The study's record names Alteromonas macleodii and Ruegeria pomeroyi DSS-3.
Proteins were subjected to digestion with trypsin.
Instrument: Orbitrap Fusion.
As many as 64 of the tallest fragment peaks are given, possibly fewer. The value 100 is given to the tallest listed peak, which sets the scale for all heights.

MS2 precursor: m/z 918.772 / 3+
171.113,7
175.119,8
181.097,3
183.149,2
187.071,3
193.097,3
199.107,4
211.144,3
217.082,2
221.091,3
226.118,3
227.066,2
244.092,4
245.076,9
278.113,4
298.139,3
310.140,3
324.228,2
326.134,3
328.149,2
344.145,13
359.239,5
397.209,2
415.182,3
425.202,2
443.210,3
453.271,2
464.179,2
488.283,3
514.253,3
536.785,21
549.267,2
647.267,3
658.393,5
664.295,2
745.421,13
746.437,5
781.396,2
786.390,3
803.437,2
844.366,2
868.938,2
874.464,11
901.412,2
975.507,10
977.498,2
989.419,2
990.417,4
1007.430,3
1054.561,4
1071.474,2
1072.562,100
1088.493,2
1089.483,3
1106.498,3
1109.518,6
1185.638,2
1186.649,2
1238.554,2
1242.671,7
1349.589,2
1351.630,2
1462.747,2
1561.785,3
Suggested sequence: EDVVANTDYVGEGYGIPTESGLEAIR, confident
Chemical formula: C119H184N30O45
Explained intensity: 85%
Bonds covered: 19 of 25
Precursor neutral mass: 2753.294 Da
Peak identities: {"171.113": "int. VA", "175.119": "y1", "181.097": "int. PT-H2O", "183.149": "int. IP-CO", "187.071": "int. GE", "193.097": "int. GY-CO", "199.107": "int. PT", "211.144": "int. IP", "217.082": "a2", "221.091": "int. GY", "227.066": "b2-H2O", "244.092": "int. GEG", "245.076": "b2", "278.113": "int. GYG", "310.140": "int. PTE-H2O", "326.134": "b3-H2O", "328.149": "int. PTE", "344.145": "b3", "359.239": "y3", "415.182": "int. PTES", "425.202": "b4-H2O", "443.210": "b4", "488.283": "y4", "514.253": "b5", "536.785": "y10++", "658.393": "y6", "745.421": "y7", "844.366": "b8", "874.464": "y8", "975.507": "y9", "989.419": "b9-H2O", "990.417": "b9-NH3", "1007.430": "b9", "1054.561": "y10-H2O", "1072.562": "y10", "1088.493": "b10-H2O", "1089.483": "b10-NH3", "1106.498": "b10", "1185.638": "y11", "1186.649": "y11 isotope", "1242.671": "y12", "1349.589": "b13", "1462.747": "y14"}